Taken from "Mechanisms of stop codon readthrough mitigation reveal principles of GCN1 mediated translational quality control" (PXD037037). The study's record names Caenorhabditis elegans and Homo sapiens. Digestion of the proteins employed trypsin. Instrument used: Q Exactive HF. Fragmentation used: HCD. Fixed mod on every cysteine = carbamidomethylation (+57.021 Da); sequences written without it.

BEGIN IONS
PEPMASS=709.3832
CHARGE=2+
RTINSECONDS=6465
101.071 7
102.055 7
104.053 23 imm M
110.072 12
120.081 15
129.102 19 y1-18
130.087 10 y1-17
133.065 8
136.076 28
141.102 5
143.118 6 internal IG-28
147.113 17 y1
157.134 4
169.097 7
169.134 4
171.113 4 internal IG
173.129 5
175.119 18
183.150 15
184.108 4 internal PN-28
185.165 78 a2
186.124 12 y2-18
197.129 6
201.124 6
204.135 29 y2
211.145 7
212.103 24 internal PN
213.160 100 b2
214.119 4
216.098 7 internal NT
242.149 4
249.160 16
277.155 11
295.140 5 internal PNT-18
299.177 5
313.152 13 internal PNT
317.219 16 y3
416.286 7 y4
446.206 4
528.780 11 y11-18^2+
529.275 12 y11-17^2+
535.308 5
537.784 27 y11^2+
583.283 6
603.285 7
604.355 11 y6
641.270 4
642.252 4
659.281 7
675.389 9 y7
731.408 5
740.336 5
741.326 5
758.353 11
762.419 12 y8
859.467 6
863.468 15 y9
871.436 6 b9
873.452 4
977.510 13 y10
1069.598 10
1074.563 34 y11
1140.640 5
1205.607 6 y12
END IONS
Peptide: IVMPNTSAGMVIGK [firm]
Mods: none
Molecular formula: C61H108N16O18S2
Calculated mass: 1416.7469 Da
Explained intensity: 65%
Backbone bonds with an ion: 12 of 13
From protein: K Homology domain-containing protein (nova-1, A0A4V0ILI5)
Position in protein: 142-155
Protein's organism: Caenorhabditis elegans
Precursor neutral mass: 1416.752 Da
Order not fixed by the main ion series: I1-V2